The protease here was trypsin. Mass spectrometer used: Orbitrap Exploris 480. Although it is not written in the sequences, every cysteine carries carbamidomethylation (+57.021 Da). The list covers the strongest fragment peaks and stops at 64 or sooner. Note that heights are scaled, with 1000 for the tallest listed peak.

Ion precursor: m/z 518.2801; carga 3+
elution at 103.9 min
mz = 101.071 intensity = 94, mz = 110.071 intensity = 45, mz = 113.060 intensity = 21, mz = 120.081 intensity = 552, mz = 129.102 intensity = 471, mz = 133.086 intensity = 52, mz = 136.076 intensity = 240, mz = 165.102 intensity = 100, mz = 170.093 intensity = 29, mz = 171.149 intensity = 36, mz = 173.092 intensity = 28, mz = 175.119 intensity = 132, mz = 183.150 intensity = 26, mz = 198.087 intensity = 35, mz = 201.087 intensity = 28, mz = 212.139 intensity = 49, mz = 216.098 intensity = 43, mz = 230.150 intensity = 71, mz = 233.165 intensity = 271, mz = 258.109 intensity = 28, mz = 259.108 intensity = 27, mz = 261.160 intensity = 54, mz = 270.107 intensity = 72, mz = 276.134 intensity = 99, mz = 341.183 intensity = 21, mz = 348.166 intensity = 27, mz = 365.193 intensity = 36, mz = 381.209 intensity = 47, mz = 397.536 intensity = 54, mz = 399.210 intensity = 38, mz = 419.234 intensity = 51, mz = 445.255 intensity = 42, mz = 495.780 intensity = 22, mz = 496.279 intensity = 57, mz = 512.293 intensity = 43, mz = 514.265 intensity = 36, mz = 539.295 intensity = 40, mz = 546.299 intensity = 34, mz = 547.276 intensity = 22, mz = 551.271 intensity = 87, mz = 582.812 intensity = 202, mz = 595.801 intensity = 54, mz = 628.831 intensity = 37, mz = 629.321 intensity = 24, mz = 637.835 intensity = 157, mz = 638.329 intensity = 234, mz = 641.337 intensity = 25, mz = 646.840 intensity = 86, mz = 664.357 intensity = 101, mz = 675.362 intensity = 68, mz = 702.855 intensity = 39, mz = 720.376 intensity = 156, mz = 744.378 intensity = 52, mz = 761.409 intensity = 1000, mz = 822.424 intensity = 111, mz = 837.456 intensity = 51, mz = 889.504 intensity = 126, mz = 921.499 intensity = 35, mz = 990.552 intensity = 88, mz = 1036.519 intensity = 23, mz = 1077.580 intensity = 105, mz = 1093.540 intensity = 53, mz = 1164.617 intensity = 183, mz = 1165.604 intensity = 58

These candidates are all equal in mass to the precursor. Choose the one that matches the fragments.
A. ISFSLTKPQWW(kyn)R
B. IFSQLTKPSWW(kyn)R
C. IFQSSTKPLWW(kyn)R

C
Matched fragment ions of the b and y series: 4 for A, 8 for B and 17 for C.

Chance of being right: 90%
Annotated peaks:
761.409,y5
120.081,imm. F
233.165,a2
638.329,y10-NH3++
582.812,y9++
1164.617,y9
637.835,y10-H2O++
720.376,y11++
175.119,y1
889.504,y6
1077.580,y8
664.357,y4
276.134,int FQ
101.071,imm. Q
990.552,y7
551.271,y3
646.840,y10++
230.150,int TK
261.160,b2
744.378,y5-NH3
212.139,int TK-H2O
381.209,y5++
216.098,int QS
445.255,y6++
539.295,y8++
365.193,y2
198.087,int QS-H2O
348.166,y2-NH3
495.780,y7++